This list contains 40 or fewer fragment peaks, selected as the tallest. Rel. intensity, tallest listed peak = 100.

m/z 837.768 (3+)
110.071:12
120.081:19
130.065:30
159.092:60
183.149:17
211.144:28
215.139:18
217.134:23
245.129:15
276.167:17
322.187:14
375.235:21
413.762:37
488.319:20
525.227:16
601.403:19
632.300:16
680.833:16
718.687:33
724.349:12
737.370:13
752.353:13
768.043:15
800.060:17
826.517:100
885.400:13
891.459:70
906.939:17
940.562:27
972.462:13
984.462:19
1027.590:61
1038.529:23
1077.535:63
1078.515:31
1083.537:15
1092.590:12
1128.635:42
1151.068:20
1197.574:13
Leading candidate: ELGNENIDVVNWTSNPQLLVTR (confidence 99%)
Formula: C109H175N31O37; Calculated mass: 2510.2765 Da; Intensity explained: 49%; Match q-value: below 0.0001; Protein's organism: Cellulophaga lytica; Observed mass: 2510.282 Da; Order not shown by the fragments: E1-D8, P16-Q17, T21-R22
Ion assignments:
159.092	W immonium
215.139	a2
276.167	y2
375.235	y3
413.762	y7++
488.319	y4
525.227	b5-H2O
601.403	y5
752.353	b7-H2O
826.517	y7
885.400	b8
940.562	y8
984.462	b9
1027.590	y9
1083.537	b10
1128.635	y10
1197.574	b11

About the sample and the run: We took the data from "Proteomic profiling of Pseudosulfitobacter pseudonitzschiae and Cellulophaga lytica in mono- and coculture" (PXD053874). Species in the dataset: Cellulophaga lytica and Pseudosulfitobacter pseudonitzschiae. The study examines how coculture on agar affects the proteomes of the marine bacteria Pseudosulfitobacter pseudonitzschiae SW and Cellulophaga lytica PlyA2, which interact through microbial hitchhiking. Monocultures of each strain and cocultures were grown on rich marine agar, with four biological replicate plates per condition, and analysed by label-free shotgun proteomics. Cells harvested from RMAR agar plates, lysed in SDS/DTT buffer by sonication, digested using protein aggregation capture on microparticles; nano-LC (nLC1000) Orbitrap Exploris 480 data-dependent MS/MS, label-free quantification with MaxQuant. Enzymatic digestion was performed using trypsin. Instrument: Orbitrap Exploris 480 (fragmentation by HCD).